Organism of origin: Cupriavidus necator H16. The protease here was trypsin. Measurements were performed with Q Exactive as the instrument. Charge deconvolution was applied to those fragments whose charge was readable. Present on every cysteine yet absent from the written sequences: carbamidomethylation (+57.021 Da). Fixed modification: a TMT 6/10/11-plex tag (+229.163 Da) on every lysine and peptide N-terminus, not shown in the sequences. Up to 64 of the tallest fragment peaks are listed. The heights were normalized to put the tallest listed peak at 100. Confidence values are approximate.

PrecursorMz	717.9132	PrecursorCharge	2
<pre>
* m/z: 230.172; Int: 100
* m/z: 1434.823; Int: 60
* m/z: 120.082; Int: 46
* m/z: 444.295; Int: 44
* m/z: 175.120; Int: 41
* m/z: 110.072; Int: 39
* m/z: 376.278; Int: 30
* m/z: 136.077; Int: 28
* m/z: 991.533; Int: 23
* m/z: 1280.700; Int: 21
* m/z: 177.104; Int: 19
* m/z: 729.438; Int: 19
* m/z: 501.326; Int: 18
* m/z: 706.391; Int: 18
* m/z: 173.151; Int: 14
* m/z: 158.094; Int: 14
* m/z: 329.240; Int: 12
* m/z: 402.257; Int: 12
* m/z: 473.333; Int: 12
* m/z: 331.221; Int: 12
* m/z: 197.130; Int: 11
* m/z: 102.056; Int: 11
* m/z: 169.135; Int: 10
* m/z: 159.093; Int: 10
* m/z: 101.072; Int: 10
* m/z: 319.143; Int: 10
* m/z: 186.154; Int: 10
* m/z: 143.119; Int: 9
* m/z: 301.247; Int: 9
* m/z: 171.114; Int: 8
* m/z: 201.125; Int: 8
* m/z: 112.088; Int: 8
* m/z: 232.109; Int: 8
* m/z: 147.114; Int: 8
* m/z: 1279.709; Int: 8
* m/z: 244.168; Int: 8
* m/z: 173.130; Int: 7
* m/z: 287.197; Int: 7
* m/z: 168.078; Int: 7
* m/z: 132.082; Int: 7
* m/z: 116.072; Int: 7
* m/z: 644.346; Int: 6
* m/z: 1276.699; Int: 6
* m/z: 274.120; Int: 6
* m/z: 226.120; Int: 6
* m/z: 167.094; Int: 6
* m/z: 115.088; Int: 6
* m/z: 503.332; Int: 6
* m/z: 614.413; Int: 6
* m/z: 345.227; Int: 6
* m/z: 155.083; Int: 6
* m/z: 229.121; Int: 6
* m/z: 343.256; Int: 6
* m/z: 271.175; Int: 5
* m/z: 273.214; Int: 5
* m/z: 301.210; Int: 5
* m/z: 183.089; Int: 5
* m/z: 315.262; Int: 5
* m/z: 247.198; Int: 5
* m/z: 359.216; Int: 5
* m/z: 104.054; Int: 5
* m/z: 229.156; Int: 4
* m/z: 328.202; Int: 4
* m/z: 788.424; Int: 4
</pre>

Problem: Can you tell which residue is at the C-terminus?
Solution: R, that is, arginine.

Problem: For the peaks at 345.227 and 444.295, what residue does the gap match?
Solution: Between the peaks lies a gap of 99.068, matching valine (V), for which the residue mass is 99.068.

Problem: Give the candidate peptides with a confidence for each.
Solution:
1. TAVIDFDVGLR 99%

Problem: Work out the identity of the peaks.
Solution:
y1 175.12
y3 345.23
y4 444.30
y6 706.39
b1 331.22
b2 402.26
b3 501.33
b4 614.41
b5 729.44
b7 991.53
y1-NH3 158.09
y2-NH3 271.18
y3-NH3 328.20
a3 473.33
precursor 1434.82
R-NH3 immonium 112.09
F immonium 120.08
intact tag 230.17

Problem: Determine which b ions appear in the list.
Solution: b1, b2, b3, b4, b5 and b7.

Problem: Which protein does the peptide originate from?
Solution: Septum site-determining protein MinD (minD, Q0KFI4), residues 34 to 44.

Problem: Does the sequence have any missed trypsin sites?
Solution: Zero.

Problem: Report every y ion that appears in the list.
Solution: y1, y3, y4 and y6.